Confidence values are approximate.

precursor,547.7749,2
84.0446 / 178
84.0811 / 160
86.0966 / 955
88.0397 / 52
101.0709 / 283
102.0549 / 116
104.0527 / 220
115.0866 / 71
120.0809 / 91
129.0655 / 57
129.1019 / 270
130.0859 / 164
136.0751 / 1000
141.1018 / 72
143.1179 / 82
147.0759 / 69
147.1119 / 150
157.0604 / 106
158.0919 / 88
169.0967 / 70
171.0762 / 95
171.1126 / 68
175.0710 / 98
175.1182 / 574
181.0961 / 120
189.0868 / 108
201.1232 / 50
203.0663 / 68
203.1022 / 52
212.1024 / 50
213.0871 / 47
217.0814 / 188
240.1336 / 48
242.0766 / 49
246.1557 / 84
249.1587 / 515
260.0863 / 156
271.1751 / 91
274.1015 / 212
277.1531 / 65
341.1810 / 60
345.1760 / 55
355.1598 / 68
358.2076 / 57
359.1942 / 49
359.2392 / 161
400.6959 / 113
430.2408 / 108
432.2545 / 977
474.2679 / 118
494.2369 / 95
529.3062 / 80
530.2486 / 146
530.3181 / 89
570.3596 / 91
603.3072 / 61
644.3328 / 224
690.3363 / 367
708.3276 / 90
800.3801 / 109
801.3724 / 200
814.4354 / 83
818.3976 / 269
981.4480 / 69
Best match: LYQSEDLAR (confident, 99%)
Mods: none
Calculated mass: 1093.5404 Da
Precursor error: -4.7 ppm
Backbone bonds with an ion: 7 of 8
Source protein: histidine kinase (NITMOv2_2702, A0A0K2GDT8)
Location: 212-220
Protein's organism: Nitrospira moscoviensis
Peak labels: y1+ 175.1182; y2+ 246.1557; y3+ 359.2392; y4+ 474.2679; y5+ 603.3072; y6+ 690.3363; y7+ 818.3976; b2+ 277.1531; y1-NH3+ 158.0919; y7-H2O+ 800.3801; y7-NH3+ 801.3724; y7-H2O++ 400.6959; a2+ 249.1587; SE-CO internal 189.0868; SE internal 217.0814; imm. E-H2O 84.0446; imm. L/I 86.0966; imm. D 88.0397; imm. Q 101.0709; imm. E 102.0549; imm. Y 136.0751

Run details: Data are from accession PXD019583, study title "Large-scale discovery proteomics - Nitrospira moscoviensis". This sample is of Nitrospira moscoviensis origin. Sample conditions: run type: fraction series; strain: M-1; genome: NZ_CP011801.1; material: cells; medium: NOB mineral salts medium with nitrite; setting: membrane bioreactor, steady state; extract: soluble protein fraction, high pH reversed-phase fractionated; fraction: high pH fraction 2. Proteolysis was carried out with trypsin. Spectra from Q Exactive.